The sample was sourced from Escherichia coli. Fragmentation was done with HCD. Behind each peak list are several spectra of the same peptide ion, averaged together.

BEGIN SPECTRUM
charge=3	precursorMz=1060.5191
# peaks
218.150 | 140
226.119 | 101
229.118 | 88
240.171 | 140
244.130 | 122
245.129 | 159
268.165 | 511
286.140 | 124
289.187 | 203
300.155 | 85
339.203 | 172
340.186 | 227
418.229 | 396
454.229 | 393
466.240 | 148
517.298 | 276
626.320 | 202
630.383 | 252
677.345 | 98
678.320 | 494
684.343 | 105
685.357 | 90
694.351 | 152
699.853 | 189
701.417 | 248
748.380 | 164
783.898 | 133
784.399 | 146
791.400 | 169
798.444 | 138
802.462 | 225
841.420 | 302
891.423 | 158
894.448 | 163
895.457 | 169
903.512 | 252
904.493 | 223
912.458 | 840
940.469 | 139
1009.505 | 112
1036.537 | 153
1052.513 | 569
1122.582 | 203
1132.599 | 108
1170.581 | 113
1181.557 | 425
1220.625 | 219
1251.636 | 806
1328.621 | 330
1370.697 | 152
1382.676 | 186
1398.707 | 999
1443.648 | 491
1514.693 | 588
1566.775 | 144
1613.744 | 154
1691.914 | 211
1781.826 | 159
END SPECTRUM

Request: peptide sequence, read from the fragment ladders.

Precursor (3+) at m/z 1060.5191: neutral mass 3178.535 Da.

y series, C-terminal end first, starting from the mass of water plus a proton (19.018):
y2 218.150: +199.132 = a gap that may be A + K (this step gives no order)
y3 289.187: +71.037 = A
y4 418.229: +129.042 = E
y5 517.298: +99.069 = V
y6 630.383: +113.085 = L/I
y7 701.417: +71.034 = A
y8 802.462: +101.045 = T
y9 903.512: +101.050 = T
y10 1052.513: +149.001 = C(+45.99)
y11 1181.557: +129.044 = E
y12 1328.621: +147.064 = F
y13 1443.648: +115.027 = D
y14 1514.693: +71.045 = A
y15 1613.744: +99.051 = V
y17 1781.826: +168.082 = a gap that may be A + P (this step gives no order)
Final y -> MH+: 1397.72 = residues not identified by this step

b series from the N-terminal end, starting value H+ (1.007):
b2 229.118: +228.111 = a gap that may be D + L/I, or E + V, or M + P (this step gives no order)
b3 286.140: +57.022 = G
b(n) 694.351: +408.211 = residues not identified by this step
b(n) 841.420: +147.069 = F
b(n) 912.458: +71.038 = A
b(n) 1009.505: +97.047 = P
b(n) 1122.582: +113.077 = L/I
b(n) 1251.636: +129.054 = E
b(n) 1398.707: +147.071 = F

Sequence with mass gaps: [228.111]G[408.211]FAPLEF[168.082]VADFEC(+45.99)TTALVEA[199.132]. Mass does not tell L from I, so L stands for either.

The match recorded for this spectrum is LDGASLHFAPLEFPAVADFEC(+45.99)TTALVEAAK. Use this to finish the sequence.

- LD: calculated 228.111, observed 228.111
- ASLH: calculated 408.212, observed 408.211
- PA: calculated 168.090, observed 168.082
- AK: calculated 199.132, observed 199.132
Total: 3178.536 Da calculated, 3178.535 Da from the precursor.

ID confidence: very high
Annotation: 218.15 (y2 +AK) | 289.19 (y3 +A) | 418.23 (y4 +E) | 517.30 (y5 +V) | 630.38 (y6 +L) | 701.42 (y7 +A) | 802.46 (y8 +T) | 903.51 (y9 +T) | 1052.51 (y10 +C(+45.99)) | 1181.56 (y11 +E) | 1328.62 (y12 +F) | 1443.65 (y13 +D) | 1514.69 (y14 +A) | 1613.74 (y15 +V) | 1781.83 (y17 +PA) | 891.42 (y17^2) | 229.12 (b2 +LD) | 286.14 (b3 +G) | 694.35 (b7) | 841.42 (b8 +F) | 912.46 (b9 +A) | 1009.51 (b10 +P) | 1122.58 (b11 +L) | 1251.64 (b12 +E) | 626.32 (b12^2) | 1398.71 (b13 +F) | 699.85 (b13^2) | 748.38 (b14^2 +P) | 1566.78 (b15 +A) | 783.90 (b15^2) | 894.45 (b9-H2O) | 1370.70 (a13) | 245.13 (internal FP) | 268.17 (internal PAV) | 300.16 (internal VEA) | 339.20 (internal PAVA) | 340.19 (internal PLE) | 454.23 (internal PAVAD) | 784.40 (b15^2 13C) | 895.46 (b9-H2O 13C)